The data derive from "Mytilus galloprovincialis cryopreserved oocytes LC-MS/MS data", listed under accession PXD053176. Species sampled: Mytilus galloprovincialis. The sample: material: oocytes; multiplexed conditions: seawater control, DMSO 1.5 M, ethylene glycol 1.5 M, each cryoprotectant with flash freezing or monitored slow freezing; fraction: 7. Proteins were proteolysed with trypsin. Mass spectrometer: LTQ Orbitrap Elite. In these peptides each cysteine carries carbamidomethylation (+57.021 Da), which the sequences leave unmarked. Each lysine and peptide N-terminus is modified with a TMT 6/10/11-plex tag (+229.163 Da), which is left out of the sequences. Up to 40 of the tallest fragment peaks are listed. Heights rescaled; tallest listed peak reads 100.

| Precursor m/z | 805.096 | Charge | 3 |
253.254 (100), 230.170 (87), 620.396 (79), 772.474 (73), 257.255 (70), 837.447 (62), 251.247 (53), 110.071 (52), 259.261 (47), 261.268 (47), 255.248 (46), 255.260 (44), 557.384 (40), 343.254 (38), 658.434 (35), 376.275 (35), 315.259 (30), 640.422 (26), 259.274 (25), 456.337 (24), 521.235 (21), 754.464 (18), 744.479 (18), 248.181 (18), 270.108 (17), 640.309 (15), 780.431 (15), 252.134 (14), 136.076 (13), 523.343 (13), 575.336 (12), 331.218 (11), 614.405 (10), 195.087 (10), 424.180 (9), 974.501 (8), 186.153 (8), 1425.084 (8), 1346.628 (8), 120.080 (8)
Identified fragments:
110.071  immonium H
120.080  immonium F
195.087  int HG
230.170  whole tag
252.134  int PPG
270.108  int PGD
315.259  a1
343.254  b1
376.275  y1
424.180  int PGPGD
456.337  b2
521.235  int PPGPGD
523.343  y2
557.384  b3
620.396  y3
640.422  b4-H2O
658.434  b4
744.479  a5
754.464  b5-H2O
772.474  b5
780.431  y4
837.447  y5
974.501  y6
Best match: IITTNPPGPGDFHGCPFK
Estimated confidence: firm
Formula: C105[13C]8H171N25[15N]2O29S
Explained intensity: 58%
Bond coverage: 11 of 17
Protein's organism: Mytilus galloprovincialis
Order not shown by the fragments: P6-F12